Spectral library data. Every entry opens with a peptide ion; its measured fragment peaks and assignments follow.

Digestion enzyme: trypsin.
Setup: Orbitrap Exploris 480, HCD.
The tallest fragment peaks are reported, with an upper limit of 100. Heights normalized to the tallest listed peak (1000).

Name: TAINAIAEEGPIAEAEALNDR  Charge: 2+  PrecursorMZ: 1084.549
140.631, 29
145.096, 37 "a2+"
156.691, 28
158.092, 31 "y1-NH3+"
173.092, 129 "b2+"
175.119, 158 "y1+"
185.128, 35 "internal-AI"
186.088, 87 "internal-NA"
228.135, 74 "internal-IN"
241.154, 42
256.296, 31
268.164, 30 "b3-H2O+"
286.176, 129 "b3+"
290.148, 37 "y2+"
299.171, 266 "internal-AIN"
325.188, 37
340.160, 91
341.149, 41
357.212, 31
358.172, 195
367.234, 33
370.209, 121 "internal-AINA"
382.211, 37 "b4-H2O+"
384.261, 33
400.219, 149 "b4+"
401.215, 35
404.187, 145 "y3+"
426.236, 49
436.219, 81
443.260, 85 "a5+"
453.245, 273 "b5-H2O+"
454.230, 237 "b5-NH3+"
471.255, 728 "b5+"
483.296, 50
498.265, 33
499.253, 42 "y4-H2O+"
501.193, 31
517.276, 90 "y4+"
524.291, 36
525.270, 60
539.318, 73
542.290, 102
549.307, 36
556.345, 103 "a6+"
566.333, 98 "b6-H2O+"
567.310, 172 "b6-NH3+"
584.340, 239 "b6+"
588.301, 168 "y5+"
589.314, 71
627.386, 42 "a7+"
628.298, 42
637.367, 49 "b7-H2O+"
638.351, 66 "b7-NH3+"
654.309, 61
655.379, 131 "b7+"
671.340, 68
717.351, 111 "y6+"
767.401, 46 "b8-NH3+"
782.357, 49
783.356, 49
784.420, 110 "b8+"
788.386, 236 "y7+"
789.401, 82
798.368, 44
800.385, 43
895.460, 40 "b9-H2O+"
896.453, 58
913.459, 64 "b9+"
917.429, 216 "y8+"
926.458, 42
970.488, 72 "b10+"
971.498, 146
988.471, 283 "y9+"
1066.530, 44
1067.537, 98 "b11+"
1075.536, 42 "precursor-H2O++"
1076.058, 46
1180.605, 61 "b12+"
1181.593, 38 "y11-NH3+"
1198.606, 644 "y11+"
1255.628, 990 "y12+"
1366.667, 71 "y13-H2O+"
1384.669, 484 "y13+"
1451.704, 45
1495.696, 45 "y14-H2O+"
1496.708, 53 "y14-NH3+"
1513.707, 500 "y14+"
1549.693, 41
1566.736, 64 "y15-H2O+"
1567.731, 75 "y15-NH3+"
1568.705, 52
1571.757, 47
1584.748, 1000 "y15+"
1697.838, 272 "y16+"
1698.815, 218
1699.844, 92
1768.881, 79 "y17+"
1882.902, 62 "y18+"
Confidence in the match: 0.99

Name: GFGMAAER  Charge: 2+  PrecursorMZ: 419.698
101.071, 69
102.055, 754 "imm(E)"
110.071, 350
115.087, 50
120.081, 1000 "imm(F)"
129.066, 75
129.102, 426
130.050, 661
130.086, 101
136.076, 81
143.081, 54
147.113, 236
148.060, 498
149.024, 54
155.093, 76
157.097, 45
157.133, 242
161.074, 46
171.076, 93
175.087, 48
175.119, 252 "y1+"
177.102, 873 "a2+"
185.128, 70
186.125, 57
199.071, 154
201.123, 63
203.117, 53
205.096, 175 "b2+"
215.139, 75
217.082, 85
221.127, 207
226.118, 130
230.648, 94
234.123, 50 "a3+"
235.093, 57
240.099, 44
240.135, 77
243.139, 45
249.097, 53
251.151, 46
253.093, 63
260.196, 50
262.118, 250 "b3+"
266.125, 117
267.115, 66
295.111, 75
304.161, 71 "y2+"
306.159, 73
343.676, 45
345.152, 91
357.179, 42
360.698, 43
369.706, 109
375.200, 129 "y3+"
383.702, 183
389.250, 88
398.216, 53
403.218, 129
403.710, 52
409.154, 83
410.692, 78 "precursor-H2O++"
412.214, 446
435.203, 72
438.746, 48
446.235, 348 "y4+"
447.750, 113
460.290, 95
461.748, 152
472.208, 139
490.280, 54
492.222, 188
494.262, 70
503.264, 166
512.272, 41
531.277, 69
537.775, 57
544.276, 109
546.325, 74
546.781, 52
556.214, 45
561.762, 45
574.292, 292
575.312, 223
577.272, 141 "y5+"
582.273, 166
584.352, 57
587.345, 41
615.304, 116
628.302, 51
629.342, 115
634.297, 972 "y6+"
653.271, 52
670.348, 50
686.346, 49
702.351, 46
704.357, 82
742.346, 50
766.398, 146
823.422, 104
828.435, 46
Confidence in the match: 0.99

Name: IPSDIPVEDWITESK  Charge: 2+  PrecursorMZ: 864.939
102.055, 15 "imm(E)"
110.071, 14
120.081, 34
129.102, 48 "y1-H2O+"
130.086, 19 "y1-NH3+"
133.043, 27
136.076, 41
147.113, 41 "y1+"
157.134, 19
159.092, 32 "imm(W)"
175.119, 26
183.149, 88 "a2+"
185.093, 40 "internal-PS"
185.128, 57
185.164, 63
201.087, 32
201.123, 17
211.144, 91 "b2+"
213.086, 15
213.159, 25
228.135, 21
234.145, 83 "y2+"
235.108, 18
246.127, 23
256.166, 31
272.124, 30
282.109, 22 "internal-PSD-H2O"
284.123, 22
298.176, 28 "b3+"
299.172, 30
300.119, 213 "internal-PSD"
316.152, 14 "internal-SDI"
331.198, 26
343.158, 17
363.187, 20 "y3+"
373.190, 42
385.208, 214
395.192, 24 "b4-H2O+"
413.203, 517 "b4+"
441.199, 18 "internal-PVED"
456.245, 18
464.234, 85 "y4+"
498.292, 241 "a5+"
508.278, 19 "b5-H2O+"
513.269, 14
526.287, 245 "b5+"
577.318, 25 "y5+"
599.381, 58
602.297, 33 "y10++"
609.328, 13 "internal-PSDIPV"
616.300, 14
627.283, 33
702.387, 17
740.362, 42 "internal-PVEDWI"
755.429, 31
756.391, 14
763.400, 53 "y6+"
764.392, 18
789.438, 38
808.395, 100 "y14++"
816.401, 23
841.412, 21
842.488, 34
847.422, 14
855.926, 30 "precursor-H2O++"
874.433, 17
878.422, 38 "y7+"
887.419, 15
902.522, 25
914.464, 17
952.446, 18
966.480, 29 "b9+"
970.451, 25
1007.468, 58 "y8+"
1017.552, 35
1047.486, 16
1056.612, 16
1057.502, 15
1100.560, 14
1104.576, 122
1106.542, 33 "y9+"
1107.531, 21
1152.570, 30
1157.636, 25
1185.585, 32 "y10-H2O+"
1203.589, 1000 "y10+"
1217.671, 37
1244.677, 62
1265.646, 21 "b11+"
1274.686, 103
1316.675, 71 "y11+"
1345.715, 65
1357.776, 21
1431.715, 41
1453.775, 22
1454.746, 13
1474.766, 21
1495.703, 23
1518.732, 143 "y13+"
1615.801, 30
Confidence in the match: 0.99

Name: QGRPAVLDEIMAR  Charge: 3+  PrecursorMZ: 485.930
101.071, 192 "a1+"
102.055, 236 "imm(E)"
104.053, 546 "imm(M)"
106.049, 262
110.072, 95
115.087, 252
120.081, 909
129.102, 331
130.087, 119
136.076, 269
143.082, 186
143.118, 74
147.113, 195
157.134, 202
158.093, 69 "a2+"
173.129, 354
175.119, 442 "y1+"
185.129, 100
185.164, 218
187.144, 383
193.097, 317
197.129, 77
199.108, 78
199.182, 85
201.123, 214
203.118, 83
207.113, 345
213.160, 130
214.086, 519
215.139, 165
217.081, 112
219.080, 101
225.124, 70
227.102, 149
229.117, 170
235.108, 75
245.075, 135
246.156, 182 "y2+"
247.076, 95
282.175, 92
294.182, 91
295.111, 190
305.177, 88 "b6++"
330.144, 191
358.163, 100 "internal-LDE"
377.196, 667 "y3+"
384.725, 109
385.226, 236
410.228, 166 "b8-H2O++"
442.278, 128
446.271, 110
447.272, 111
453.248, 178
474.261, 77
474.749, 65 "b9-H2O++"
475.244, 67 "b9-NH3++"
480.271, 78
482.287, 91 "a5+"
490.281, 577 "y4+"
493.250, 257 "b5-NH3+"
510.278, 302 "b5+"
532.293, 66
542.348, 75
543.350, 97
545.307, 130
561.302, 188
562.301, 216
564.323, 112
581.350, 183 "a6+"
592.319, 492 "b6-NH3+"
594.362, 72
595.370, 72
601.308, 150 "y5-H2O+"
609.346, 712 "b6+"
619.325, 542 "y5+"
674.385, 353
675.386, 657
700.376, 71
705.403, 95 "b7-NH3+"
706.416, 66
716.354, 91
721.422, 109
722.428, 332 "b7+"
734.347, 1000 "y6+"
735.374, 281
749.391, 262
755.443, 218
758.433, 137
760.396, 146
769.438, 120
813.456, 82
820.438, 142 "b8-NH3+"
821.431, 96
836.451, 166
837.457, 424 "b8+"
838.456, 457 "b8+ isotope"
847.437, 304 "y7+"
857.439, 98
949.477, 99 "b9-NH3+"
966.499, 159 "b9+"
Confidence in the match: 0.99